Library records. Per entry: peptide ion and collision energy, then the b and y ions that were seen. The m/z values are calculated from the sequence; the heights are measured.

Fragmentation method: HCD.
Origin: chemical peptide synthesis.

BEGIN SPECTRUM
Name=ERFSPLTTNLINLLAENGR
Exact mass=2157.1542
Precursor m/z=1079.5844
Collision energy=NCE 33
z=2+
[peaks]
- 175.119=6752 y1
- 232.140=2108 y2
- 286.151=4499 b2
- 346.183=6152 y3
- 433.219=1452 b3
- 475.226=1273 y4
- 520.251=1854 b4
- 546.263=3108 y5
- 580.309=1478 b10 2+
- 659.347=2337 y6
- 750.414=1691 b13 2+
- 772.431=1493 y7
- 819.962=1406 y15 2+
- 886.474=3642 y8
- 932.484=1809 b8
- 999.558=3213 y9
- 1015.063=9999 y18 2+
- 1046.526=2013 b9
- 1112.642=2712 y10
- 1159.611=2607 b10
- 1226.685=2457 y11
- 1272.695=1760 b11
- 1327.733=3762 y12
- 1386.738=3432 b12
- 1428.781=5488 y13
- 1612.906=1395 b14
- 1638.917=5761 y15
- 1683.943=2414 b15
- 1725.949=1985 y16
- 1812.985=2890 b16
- 1873.018=3498 y17
END SPECTRUM

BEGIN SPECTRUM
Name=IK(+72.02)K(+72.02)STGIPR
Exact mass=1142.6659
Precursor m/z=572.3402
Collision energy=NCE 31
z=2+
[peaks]
- 175.119=1465 y1
- 272.166=4863 y5 2+
- 272.172=4863 y2
- 314.207=3508 b2
- 385.256=604 y3
- 415.740=182 y7 2+
- 442.277=1025 y4
- 514.324=1187 b3
- 515.798=3012 y8 2+
- 543.325=1113 y5
- 630.357=5356 y6
- 759.425=131 b6
- 830.473=9999 y7
- 872.509=96 b7
- 969.562=25 b8
- 1030.589=987 y8
END SPECTRUM

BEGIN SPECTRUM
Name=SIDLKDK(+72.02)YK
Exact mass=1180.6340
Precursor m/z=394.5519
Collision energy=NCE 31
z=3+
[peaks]
- 147.113=1887 y1
- 201.123=9999 b2
- 279.168=53 b5 2+
- 310.176=1043 y2
- 313.163=86 y4 2+
- 316.150=649 b3
- 377.211=2317 y5 2+
- 429.234=70 b4
- 433.753=4611 y6 2+
- 491.266=7724 y7 2+
- 510.292=1105 y3
- 547.808=660 y8 2+
- 557.329=94 b5
- 625.319=3156 y4
- 672.356=311 b6
- 753.414=2700 y5
- 866.498=187 y6
- 981.525=119 y7
END SPECTRUM

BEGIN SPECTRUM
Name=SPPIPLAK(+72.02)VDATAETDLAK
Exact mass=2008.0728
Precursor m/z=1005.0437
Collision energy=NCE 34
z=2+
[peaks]
- 147.113=821 y1
- 185.092=4753 b2
- 218.150=816 y2
- 282.145=9999 b3
- 331.234=774 y3
- 395.229=3249 b4
- 446.261=436 y4
- 547.309=1193 y5
- 676.351=648 y6
- 747.388=1200 y7
- 807.933=1390 y15 2+
- 848.436=986 y8
- 876.519=319 b8
- 919.473=2026 y9
- 961.528=1588 y18 2+
- 975.587=278 b9
- 1034.500=2452 y10
- 1133.568=2558 y11
- 1333.685=2016 y12
- 1404.722=2070 y13
- 1517.806=585 y14
- 1614.859=8959 y15
- 1727.943=418 y16
- 1824.995=1556 y17
END SPECTRUM

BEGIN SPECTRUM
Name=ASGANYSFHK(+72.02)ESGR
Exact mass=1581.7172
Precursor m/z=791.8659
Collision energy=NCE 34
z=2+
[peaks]
- 159.076=507 b2
- 175.119=782 y1
- 216.098=1644 b3
- 232.140=702 y2
- 287.135=914 b4
- 319.172=2700 y3
- 401.178=821 b5
- 448.215=2607 y4
- 466.733=648 y7 2+
- 510.249=846 y8 2+
- 564.241=558 b6
- 591.781=1306 y9 2+
- 648.331=4880 y5
- 648.802=1091 y10 2+
- 676.299=188 b12 2+
- 684.321=514 y11 2+
- 704.810=332 b13 2+
- 712.831=1417 y12 2+
- 756.347=1158 y13 2+
- 785.390=6987 y6
- 932.458=4965 y7
- 935.401=585 b9
- 1019.490=9999 y8
- 1135.517=280 b10
- 1182.554=4472 y9
- 1264.559=304 b11
- 1296.597=3601 y10
- 1367.634=388 y11
- 1424.655=745 y12
END SPECTRUM

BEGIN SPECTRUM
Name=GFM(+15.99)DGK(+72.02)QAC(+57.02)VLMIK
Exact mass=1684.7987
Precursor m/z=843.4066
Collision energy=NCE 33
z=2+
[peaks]
- 147.113=9999 y1
- 205.097=6699 b2
- 260.197=9023 y2
- 352.133=4411 b3
- 391.237=8798 y3
- 467.159=2203 b4
- 504.321=7548 y4
- 524.181=602 b5
- 603.390=2116 y5
- 724.297=1380 b6
- 923.393=695 b8
- 1219.654=3608 y10
END SPECTRUM

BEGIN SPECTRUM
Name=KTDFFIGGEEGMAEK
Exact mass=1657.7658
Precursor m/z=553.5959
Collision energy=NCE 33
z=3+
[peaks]
- 147.113=4538 y1
- 173.092=296 b3 2+
- 230.150=438 b2
- 276.155=1330 y2
- 345.177=1068 b3
- 347.193=3796 y3
- 405.213=259 b7 2+
- 478.233=973 y4
- 492.245=2932 b4
- 535.254=5849 y5
- 639.314=9999 b5
- 664.297=5009 y6
- 752.398=1141 b6
- 793.340=1173 y7
- 809.419=350 b7
- 850.361=2298 y8
- 866.441=790 b8
- 907.383=9687 y9
- 995.483=469 b9
- 1020.467=622 y10
- 1181.547=169 b11
END SPECTRUM

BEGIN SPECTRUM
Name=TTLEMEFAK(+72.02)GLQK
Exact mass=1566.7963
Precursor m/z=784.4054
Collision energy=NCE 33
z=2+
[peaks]
- 147.113=3630 y1
- 203.103=4758 b2
- 275.171=2199 y2
- 316.187=1496 b3
- 388.255=1633 y3
- 432.253=436 y7 2+
- 445.229=2381 b4
- 445.277=8744 y4
- 576.270=258 b5
- 645.393=5746 y5
- 705.312=256 b6
- 716.430=6445 y6
- 863.499=8290 y7
- 992.541=7890 y8
- 1123.582=9999 y9
- 1252.624=6205 y10
- 1365.708=2900 y11
END SPECTRUM

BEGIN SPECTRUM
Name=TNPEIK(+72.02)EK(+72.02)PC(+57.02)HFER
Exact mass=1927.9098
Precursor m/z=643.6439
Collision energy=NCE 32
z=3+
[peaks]
- 175.119=9999 y1
- 216.098=8427 b2
- 226.119=529 y3 2+
- 294.648=177 y4 2+
- 304.162=995 y2
- 313.151=2546 b3
- 442.193=90 b4
- 451.230=3767 y3
- 555.277=265 b5
- 588.289=3689 y4
- 748.320=291 y5
- 877.906=2132 b13 2+
- 1341.635=150 b10
END SPECTRUM

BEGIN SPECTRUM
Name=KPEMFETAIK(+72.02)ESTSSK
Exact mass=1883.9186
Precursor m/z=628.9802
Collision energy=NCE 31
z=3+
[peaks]
- 147.113=2671 y1
- 161.092=477 y3 2+
- 178.102=45 b3 2+
- 226.155=542 b2
- 234.145=2966 y2
- 321.177=1545 y3
- 355.198=893 b3
- 381.678=27 b6 2+
- 419.711=1987 y7 2+
- 422.225=2054 y4
- 432.202=858 b7 2+
- 476.253=2369 y8 2+
- 486.238=736 b4
- 509.257=3183 y5
- 511.772=166 y9 2+
- 562.296=395 y10 2+
- 624.321=168 b10 2+
- 633.307=1302 b5
- 638.299=6391 y6
- 688.842=117 b11 2+
- 700.351=318 y12 2+
- 732.358=1224 b12 2+
- 762.349=1411 b6
- 782.882=153 b13 2+
- 826.398=225 b14 2+
- 838.415=9999 y7
- 863.397=2344 b7
- 869.914=286 b15 2+
- 934.434=5019 b8
- 951.499=3288 y8
- 1022.536=692 y9
- 1047.518=2197 b9
- 1123.584=289 y10
- 1247.634=60 b10
END SPECTRUM

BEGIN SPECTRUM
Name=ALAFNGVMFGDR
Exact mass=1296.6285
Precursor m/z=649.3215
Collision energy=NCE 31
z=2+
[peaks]
- 175.119=3222 y1
- 185.128=9999 b2
- 256.166=4719 b3
- 290.146=485 y2
- 347.167=1340 y3
- 403.234=105 b4
- 494.236=1432 y4
- 521.742=93 y9 2+
- 625.276=4926 y5
- 724.345=1080 y6
- 781.366=4807 y7
- 895.409=6445 y8
- 1042.477=2427 y9
- 1113.515=3213 y10
END SPECTRUM

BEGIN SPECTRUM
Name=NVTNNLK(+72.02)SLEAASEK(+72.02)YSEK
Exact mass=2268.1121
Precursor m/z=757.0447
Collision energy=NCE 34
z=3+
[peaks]
- 147.113=3022 y1
- 214.119=4126 b2
- 276.155=861 y2
- 315.166=1021 b3
- 363.187=4973 y3
- 428.730=997 b7 2+
- 429.209=343 b4
- 471.724=734 y7 2+
- 472.246=676 b8 2+
- 507.243=173 y8 2+
- 526.251=5000 y4
- 543.252=1225 b5
- 656.336=3906 b6
- 726.367=5859 y5
- 855.409=3147 y6
- 856.452=1640 b7
- 942.441=9999 y7
- 1013.479=6806 y8
- 1056.568=599 b9
- 1084.516=6674 y9
- 1213.558=4411 y10
- 1326.642=1159 y11
- 1413.674=2093 y12
- 1613.791=486 y13
END SPECTRUM

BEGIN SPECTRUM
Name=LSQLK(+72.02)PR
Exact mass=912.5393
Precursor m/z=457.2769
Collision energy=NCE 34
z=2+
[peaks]
- 175.119=9999 y1
- 201.123=2295 b2
- 272.172=1230 y2
- 329.182=1044 b3
- 472.288=3523 y3
- 585.372=2588 y4
- 800.462=953 y6
END SPECTRUM